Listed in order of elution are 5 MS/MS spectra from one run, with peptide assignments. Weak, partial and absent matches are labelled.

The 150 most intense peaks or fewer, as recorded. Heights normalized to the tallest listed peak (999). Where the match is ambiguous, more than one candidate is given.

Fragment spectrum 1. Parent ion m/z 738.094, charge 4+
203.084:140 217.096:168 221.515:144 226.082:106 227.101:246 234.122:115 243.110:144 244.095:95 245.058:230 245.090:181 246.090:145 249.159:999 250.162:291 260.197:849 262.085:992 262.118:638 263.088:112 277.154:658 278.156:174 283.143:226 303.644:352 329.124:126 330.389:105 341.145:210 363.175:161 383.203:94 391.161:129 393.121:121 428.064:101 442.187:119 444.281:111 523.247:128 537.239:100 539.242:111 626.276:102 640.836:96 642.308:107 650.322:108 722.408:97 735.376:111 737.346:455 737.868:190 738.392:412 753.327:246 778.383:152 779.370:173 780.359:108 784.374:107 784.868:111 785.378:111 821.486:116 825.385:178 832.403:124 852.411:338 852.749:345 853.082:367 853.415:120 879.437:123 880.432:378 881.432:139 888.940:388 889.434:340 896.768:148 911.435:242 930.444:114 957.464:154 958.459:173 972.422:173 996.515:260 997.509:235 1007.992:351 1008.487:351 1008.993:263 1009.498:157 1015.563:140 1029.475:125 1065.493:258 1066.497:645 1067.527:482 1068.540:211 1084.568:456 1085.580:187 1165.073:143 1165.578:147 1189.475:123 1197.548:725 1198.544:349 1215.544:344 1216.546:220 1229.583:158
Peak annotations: b2-NH3+ (245.058), b2+ (262.085), b2+ iso1 (263.088), b3-CH4SO+ (329.124), internal-PEN (341.145), internal-PER (383.203), b3+ (393.121), internal-PENT (442.187), internal-PENTVT (642.308), y22+++ (852.411), y22+++ iso1 (852.749), y22+++ iso2 (853.082), y22+++ iso3 (853.415), y15-NH3++ (880.432), y15++ (888.940), y15++ iso1 (889.434), y16++ (957.464), y9+ (996.515), y17++ (1007.992), y17++ iso1 (1008.487), y17++ iso2 (1008.993), y17++ iso3 (1009.498), y20++ (1165.073), y20++ iso1 (1165.578), y21++ (1229.583)
Best candidate: NM[Oxidation]MPENTVTHPERPWDQGGITHLDR selected as M+2 (confidence 85%); NMM[Oxidation]PENTVTHPERPWDQGGITHLDR selected as M+2 (confidence 5%)
Modifications: oxidation on M2; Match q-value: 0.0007; Protein match: Protein O-linked-mannose beta-1,4-N-acetylglucosaminyltransferase 2 (POMGNT2, Q8NAT1)

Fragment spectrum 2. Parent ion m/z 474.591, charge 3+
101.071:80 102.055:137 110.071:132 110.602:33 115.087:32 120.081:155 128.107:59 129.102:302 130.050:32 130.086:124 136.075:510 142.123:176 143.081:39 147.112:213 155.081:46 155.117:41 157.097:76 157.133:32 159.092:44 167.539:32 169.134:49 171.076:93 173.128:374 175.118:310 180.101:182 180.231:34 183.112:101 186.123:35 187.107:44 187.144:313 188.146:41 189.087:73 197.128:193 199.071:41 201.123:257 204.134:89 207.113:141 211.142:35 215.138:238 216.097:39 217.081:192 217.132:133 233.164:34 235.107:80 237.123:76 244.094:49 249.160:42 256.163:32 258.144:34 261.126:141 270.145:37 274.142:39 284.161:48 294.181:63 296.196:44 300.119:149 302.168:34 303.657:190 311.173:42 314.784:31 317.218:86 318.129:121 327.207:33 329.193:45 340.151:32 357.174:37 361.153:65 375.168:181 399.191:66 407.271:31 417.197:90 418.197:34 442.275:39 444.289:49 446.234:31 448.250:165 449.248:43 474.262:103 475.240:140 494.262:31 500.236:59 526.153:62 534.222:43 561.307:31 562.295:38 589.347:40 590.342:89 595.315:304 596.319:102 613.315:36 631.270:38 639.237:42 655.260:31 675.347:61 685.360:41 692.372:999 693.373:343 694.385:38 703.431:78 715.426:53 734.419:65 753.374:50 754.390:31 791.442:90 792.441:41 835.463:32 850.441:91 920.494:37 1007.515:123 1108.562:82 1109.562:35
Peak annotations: Imm-E (102.055), Imm-F (120.081), y1+ (175.118), a2+ (187.144), a2+ iso1 (188.146), b2-H2O+ (197.128), b2+ (215.138), internal-TVT-H2O (284.161), b3-H2O+ (296.196), internal-TSE-H2O (300.119), internal-TVT (302.168), internal-TSE (318.129), internal-VTSE (417.197), internal-VTSE iso1 (418.197), y3+ (448.250), y4+ (595.315), y4+ iso1 (596.319), b6-H2O+ (613.315), y5-NH3+ (675.347), y5+ (692.372), y5+ iso1 (693.373), y6+ (791.442), y6+ iso1 (792.441), y8+ (1007.515), y9+ (1108.562), y9+ iso1 (1109.562)
Best candidate: ITVTSEVPFSK[Carboxymethyl]R (confidence 75%)

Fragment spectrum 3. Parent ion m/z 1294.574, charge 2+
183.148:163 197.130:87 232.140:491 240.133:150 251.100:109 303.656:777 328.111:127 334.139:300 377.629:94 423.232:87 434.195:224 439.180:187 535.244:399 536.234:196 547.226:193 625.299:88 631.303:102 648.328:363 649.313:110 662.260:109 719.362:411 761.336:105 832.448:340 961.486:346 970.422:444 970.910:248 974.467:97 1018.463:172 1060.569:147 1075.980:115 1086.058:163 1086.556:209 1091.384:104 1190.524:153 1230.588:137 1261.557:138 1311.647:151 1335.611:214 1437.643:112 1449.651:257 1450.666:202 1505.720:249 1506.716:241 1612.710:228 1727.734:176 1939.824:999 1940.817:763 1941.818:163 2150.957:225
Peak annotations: y2+ (232.140), internal-YS (251.100), internal-PDD (328.111), b3-H2O+ (334.139), y4+ (434.195), b4+ (439.180), y5+ (535.244), b5+ (536.234), b6-H2O+ (631.303), y6+ (648.328), b6+ (649.313), y7+ (719.362), y8+ (832.448), y9+ (961.486), y17++ (970.422), y18-NH3++ (1018.463), y10+ (1060.569), y12+ (1335.611), y13+ (1449.651), y13+ iso1 (1450.666), y14+ (1612.710), y15+ (1727.734), y17+ (1939.824), y17+ iso1 (1940.817), y17+ iso2 (1941.818)
Best candidate: STYSPLPDDYNC[Carbamidomethyl]N[Deamidated]VELALTSDGR (confidence 98%)
Modifications: carbamidomethylation on C12 and deamidation on N13; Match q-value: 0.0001; Protein match: Large ribosomal subunit protein mL42 (MRPL42, Q9Y6G3)

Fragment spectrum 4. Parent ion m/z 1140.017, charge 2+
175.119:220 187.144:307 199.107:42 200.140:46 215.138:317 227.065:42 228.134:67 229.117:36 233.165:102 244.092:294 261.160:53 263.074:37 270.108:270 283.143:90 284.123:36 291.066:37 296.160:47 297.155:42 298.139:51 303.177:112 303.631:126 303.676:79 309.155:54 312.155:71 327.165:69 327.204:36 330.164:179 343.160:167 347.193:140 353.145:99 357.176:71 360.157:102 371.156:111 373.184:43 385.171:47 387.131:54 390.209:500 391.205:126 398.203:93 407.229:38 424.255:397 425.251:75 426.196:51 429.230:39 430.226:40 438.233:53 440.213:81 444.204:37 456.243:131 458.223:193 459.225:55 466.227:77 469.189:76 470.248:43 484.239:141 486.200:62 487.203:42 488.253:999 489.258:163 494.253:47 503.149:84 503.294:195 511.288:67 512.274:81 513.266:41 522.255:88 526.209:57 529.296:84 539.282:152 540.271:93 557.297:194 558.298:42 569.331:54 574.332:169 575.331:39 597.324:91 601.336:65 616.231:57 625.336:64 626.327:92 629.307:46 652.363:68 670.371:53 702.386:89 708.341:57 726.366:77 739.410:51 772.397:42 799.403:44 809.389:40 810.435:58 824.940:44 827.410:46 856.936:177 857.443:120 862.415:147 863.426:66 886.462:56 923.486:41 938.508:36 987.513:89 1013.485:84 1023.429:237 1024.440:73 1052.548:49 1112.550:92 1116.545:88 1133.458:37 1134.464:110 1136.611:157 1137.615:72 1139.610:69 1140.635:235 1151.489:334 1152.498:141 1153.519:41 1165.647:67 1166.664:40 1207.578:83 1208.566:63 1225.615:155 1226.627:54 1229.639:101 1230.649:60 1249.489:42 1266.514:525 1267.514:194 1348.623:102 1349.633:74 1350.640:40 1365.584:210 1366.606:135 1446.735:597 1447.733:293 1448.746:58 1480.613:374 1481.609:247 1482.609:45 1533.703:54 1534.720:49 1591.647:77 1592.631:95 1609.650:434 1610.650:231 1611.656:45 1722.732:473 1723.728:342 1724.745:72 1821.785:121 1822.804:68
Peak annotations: y1+ (175.119), a2+ (187.144), internal-QV-CO (200.140), b2+ (215.138), internal-QV (228.134), internal-LD (229.117), internal-DQ (244.092), y2+ (303.177), b3-H2O+ (312.155), b3+ (330.164), internal-DQV (343.160), internal-LDQ (357.176), y3-NH3+ (373.184), y3+ (390.209), a4+ (430.226), b4-H2O+ (440.213), internal-LDQV (456.243), b4+ (458.223), b4+ iso1 (459.225), y4+ (503.294), a5+ (529.296), b5-H2O+ (539.282), b5-NH3+ (540.271), b5+ (557.297), b5+ iso1 (558.298), y5+ (574.332), y5+ iso1 (575.331), b6-H2O+ (652.363), b6+ (670.371), y6+ (702.386), y7+ (862.415), y9-NH3+ (1134.464), y9+ (1151.489), y9+ iso1 (1152.498), y10-NH3+ (1249.489), y10+ (1266.514), y10+ iso1 (1267.514), y11+ (1365.584), y12+ (1480.613), y12+ iso1 (1481.609), y12+ iso2 (1482.609), y13-H2O+ (1591.647), y13-NH3+ (1592.631), y13+ (1609.650), y13+ iso1 (1610.650), y13+ iso2 (1611.656), y14+ (1722.732), y14+ iso1 (1723.728), y14+ iso2 (1724.745), y15+ (1821.785), y15+ iso1 (1822.804)
Best candidate: TLDQVLEDVDQ[Deamidated]C[Carbamidomethyl]C[Carbamidomethyl]QALSQR (confidence 70%); TLDQVLEDVDQC[Carbamidomethyl]C[Carbamidomethyl]Q[Deamidated]ALSQR (confidence 25%)
Protein match: Metaxin-2 (MTX2, O75431)

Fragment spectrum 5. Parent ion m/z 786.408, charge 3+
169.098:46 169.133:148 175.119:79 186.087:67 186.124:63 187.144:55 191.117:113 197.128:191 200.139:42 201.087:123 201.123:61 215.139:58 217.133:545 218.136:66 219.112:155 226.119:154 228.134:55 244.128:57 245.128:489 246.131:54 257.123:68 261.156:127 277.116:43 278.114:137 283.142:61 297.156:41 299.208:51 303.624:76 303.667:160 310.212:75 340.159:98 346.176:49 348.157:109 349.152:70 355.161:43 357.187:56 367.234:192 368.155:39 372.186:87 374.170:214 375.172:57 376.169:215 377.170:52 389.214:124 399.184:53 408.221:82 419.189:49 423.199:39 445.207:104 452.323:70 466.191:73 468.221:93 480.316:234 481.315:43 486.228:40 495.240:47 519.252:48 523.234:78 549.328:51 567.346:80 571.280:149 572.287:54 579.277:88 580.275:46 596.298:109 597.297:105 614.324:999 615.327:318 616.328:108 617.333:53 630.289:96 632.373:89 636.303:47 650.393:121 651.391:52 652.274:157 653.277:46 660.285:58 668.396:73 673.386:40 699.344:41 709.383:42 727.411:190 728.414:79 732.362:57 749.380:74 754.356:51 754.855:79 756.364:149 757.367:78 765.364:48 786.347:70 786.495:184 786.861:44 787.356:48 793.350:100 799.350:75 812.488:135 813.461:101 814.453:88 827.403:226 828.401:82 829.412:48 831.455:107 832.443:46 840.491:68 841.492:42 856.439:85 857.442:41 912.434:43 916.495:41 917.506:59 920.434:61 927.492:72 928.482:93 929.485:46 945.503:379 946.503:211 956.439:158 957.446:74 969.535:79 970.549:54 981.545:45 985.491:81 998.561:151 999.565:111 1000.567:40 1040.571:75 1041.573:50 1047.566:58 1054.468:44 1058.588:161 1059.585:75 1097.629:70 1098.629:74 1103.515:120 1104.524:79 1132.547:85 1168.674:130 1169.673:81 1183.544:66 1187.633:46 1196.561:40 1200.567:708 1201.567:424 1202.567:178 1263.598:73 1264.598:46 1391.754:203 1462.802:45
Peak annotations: a2+ (169.133), b2+ (197.128), y2-NH3+ (244.128), internal-AGQ (257.123), y2+ (261.156), b3+ (310.212), internal-GQY (349.152), b4+ (367.234), internal-PFE (374.170), internal-PFE iso1 (375.172), y3+ (408.221), internal-PFEA (445.207), a5+ (452.323), internal-STYN (466.191), b5+ (480.316), b5+ iso1 (481.315), b6-H2O+ (549.328), b6+ (567.346), y4+ (571.280), y4+ iso1 (572.287), internal-PFEAGQ (630.289), b7-H2O+ (650.393), b7-H2O+ iso1 (651.391), b7+ (668.396), y5+ (699.344), y6+ (756.364), y6+ iso1 (757.367), b8-H2O+ (813.461), y7+ (827.403), y7+ iso1 (828.401), b8+ (831.455), a9+ (917.506), b9-H2O+ (927.492), b9-NH3+ (928.482), b9-NH3+ iso1 (929.485), b9+ (945.503), b9+ iso1 (946.503), y8+ (956.439), y8+ iso1 (957.446), b10-H2O+ (1040.571), b10-H2O+ iso1 (1041.573), b10+ (1058.588), b10+ iso1 (1059.585), y9+ (1103.515), y9+ iso1 (1104.524), y10-NH3+ (1183.544), y10+ (1200.567), y10+ iso1 (1201.567), y10+ iso2 (1202.567)
Best candidate: PVIGISTYNIVPFEAGQYFNK (confidence 99%)
Modifications: none; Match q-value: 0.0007; Protein match: Cytochrome c oxidase assembly protein COX11, mitochondrial (COX11, Q9Y6N1)

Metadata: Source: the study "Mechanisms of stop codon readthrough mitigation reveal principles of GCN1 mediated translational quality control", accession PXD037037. The study covers Caenorhabditis elegans and Homo sapiens. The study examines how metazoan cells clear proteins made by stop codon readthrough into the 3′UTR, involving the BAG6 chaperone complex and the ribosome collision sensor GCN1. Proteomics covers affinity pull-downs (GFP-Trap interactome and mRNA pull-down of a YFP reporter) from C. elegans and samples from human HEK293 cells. Enzymatic digestion was performed using trypsin. MS instrument: Q Exactive HF | fragmentation: HCD.